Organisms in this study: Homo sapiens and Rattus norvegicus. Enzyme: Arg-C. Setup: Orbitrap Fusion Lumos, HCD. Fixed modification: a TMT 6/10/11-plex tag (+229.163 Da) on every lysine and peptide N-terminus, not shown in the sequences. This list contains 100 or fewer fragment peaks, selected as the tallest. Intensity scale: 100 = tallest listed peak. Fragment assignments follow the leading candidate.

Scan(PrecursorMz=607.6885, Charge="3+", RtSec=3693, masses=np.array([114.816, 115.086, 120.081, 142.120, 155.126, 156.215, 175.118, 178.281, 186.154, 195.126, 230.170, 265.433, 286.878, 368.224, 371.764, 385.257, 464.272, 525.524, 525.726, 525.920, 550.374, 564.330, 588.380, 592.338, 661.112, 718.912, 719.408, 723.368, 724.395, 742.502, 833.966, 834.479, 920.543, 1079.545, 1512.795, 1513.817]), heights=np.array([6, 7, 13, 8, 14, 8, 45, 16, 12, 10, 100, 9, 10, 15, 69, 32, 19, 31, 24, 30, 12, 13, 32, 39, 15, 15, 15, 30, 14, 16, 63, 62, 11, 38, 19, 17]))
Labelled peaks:
175.118	y1
385.257	y3
742.502	y4
371.764	y4^2+
464.272	b2
592.338	b3
723.368	b4
1079.545	b7
718.912	b8^2+
368.224	y3-NH3
564.330	a3
120.081	immonium F
230.170	intact tag
719.408	b8^2+ isotope
What it could be: {"FSQMLQDKPLR": "99%"}
Modified residues: only the fixed ones | Formula: C76[13C]8H139N19[15N]2O21S | From protein: Coiled-coil domain-containing protein 86 (CCDC86, Q9H6F5) | Residues: 254-264